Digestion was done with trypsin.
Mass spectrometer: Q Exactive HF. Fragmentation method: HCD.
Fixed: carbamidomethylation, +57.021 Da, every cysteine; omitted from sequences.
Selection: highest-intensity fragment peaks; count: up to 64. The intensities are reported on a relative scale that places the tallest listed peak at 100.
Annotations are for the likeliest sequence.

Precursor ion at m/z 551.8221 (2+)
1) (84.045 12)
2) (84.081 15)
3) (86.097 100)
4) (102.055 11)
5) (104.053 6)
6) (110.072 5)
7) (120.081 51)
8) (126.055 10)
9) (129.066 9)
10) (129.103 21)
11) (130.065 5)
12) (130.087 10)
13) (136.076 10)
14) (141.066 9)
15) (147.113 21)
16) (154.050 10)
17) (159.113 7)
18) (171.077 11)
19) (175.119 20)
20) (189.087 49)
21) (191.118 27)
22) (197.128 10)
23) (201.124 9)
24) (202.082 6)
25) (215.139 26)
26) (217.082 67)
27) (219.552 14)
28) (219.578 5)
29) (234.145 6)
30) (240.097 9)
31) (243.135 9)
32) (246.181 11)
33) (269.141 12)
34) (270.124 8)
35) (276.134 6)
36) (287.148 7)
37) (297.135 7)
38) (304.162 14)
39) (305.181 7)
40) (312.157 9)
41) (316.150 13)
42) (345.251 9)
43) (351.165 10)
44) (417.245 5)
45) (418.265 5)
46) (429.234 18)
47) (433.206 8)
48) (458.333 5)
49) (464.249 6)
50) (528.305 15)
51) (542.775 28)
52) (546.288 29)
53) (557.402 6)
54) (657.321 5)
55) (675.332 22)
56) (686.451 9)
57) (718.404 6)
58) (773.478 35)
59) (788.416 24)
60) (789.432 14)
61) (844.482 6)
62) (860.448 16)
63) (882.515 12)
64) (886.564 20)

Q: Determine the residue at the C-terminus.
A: K, lysine.

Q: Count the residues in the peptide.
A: Residues: 10.

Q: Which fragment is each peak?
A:
- imm E-H2O, 84.045
- imm K-NH3, 84.081
- imm L/I, 86.097
- imm E, 102.055
- y(1)-H2O, 129.103
- y(1)-NH3, 130.087
- y(1), 147.113
- a(2), 189.087
- b(2), 217.082
- y(2), 246.181
- b(3)-H2O, 312.157
- int(SEV), 316.150
- y(3), 345.251
- int(ISEV), 429.234
- y(4), 458.333
- y(5), 557.402
- y(6), 686.451
- y(7), 773.478
- y(8), 886.564

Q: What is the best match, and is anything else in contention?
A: SEISEVLVVK, 99%
Probable second peptide in the scan: QWLEEIER [z=2] - y(1) 175.119, y(2) 304.162, y(3) 417.245, y(4) 546.288, y(5) 675.332, y(6) 788.416